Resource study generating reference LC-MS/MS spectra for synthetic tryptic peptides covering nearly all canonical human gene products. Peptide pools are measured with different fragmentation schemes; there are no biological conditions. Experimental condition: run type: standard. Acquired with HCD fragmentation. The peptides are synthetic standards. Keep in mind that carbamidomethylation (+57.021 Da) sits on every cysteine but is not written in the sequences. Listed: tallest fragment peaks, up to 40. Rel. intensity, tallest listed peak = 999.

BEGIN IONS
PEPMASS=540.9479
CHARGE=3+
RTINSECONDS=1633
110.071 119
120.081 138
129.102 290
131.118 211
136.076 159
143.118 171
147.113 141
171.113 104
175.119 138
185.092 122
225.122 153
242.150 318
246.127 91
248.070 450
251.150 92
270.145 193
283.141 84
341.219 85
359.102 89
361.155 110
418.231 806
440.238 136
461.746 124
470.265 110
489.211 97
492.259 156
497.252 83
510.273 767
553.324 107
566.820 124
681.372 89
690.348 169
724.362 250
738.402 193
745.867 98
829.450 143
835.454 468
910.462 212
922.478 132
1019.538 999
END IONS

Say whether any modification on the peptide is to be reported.
Nope.

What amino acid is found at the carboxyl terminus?
That is arginine (R).

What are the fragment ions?
175.119 -> y1+, 440.238 -> y3+, 553.324 -> y4+, 738.402 -> y6+, 835.454 -> y7+, 418.231 -> y7++, 922.478 -> y8+, 461.746 -> y8++, 1019.538 -> y9+, 510.273 -> y9++, 566.820 -> y10++, 690.348 -> y12++, 242.150 -> b2+, 489.211 -> b4+, 745.867 -> y13-NH3++, 225.122 -> b2-NH3+, 185.092 -> internal PS, 248.070 -> internal SC, 283.141 -> internal PGQ, 361.155 -> internal SCI, 110.071 -> H immonium

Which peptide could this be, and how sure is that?
IQSCIPSPGQLQHR
Probability: 0.99

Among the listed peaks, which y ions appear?
y1, y3, y4, y6, y7, y8, y9, y10 and y12.

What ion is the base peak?
The signal at m/z 1019.538 corresponds to y9+, namely the last 9 residues (PSPGQLQHR), charge 1+.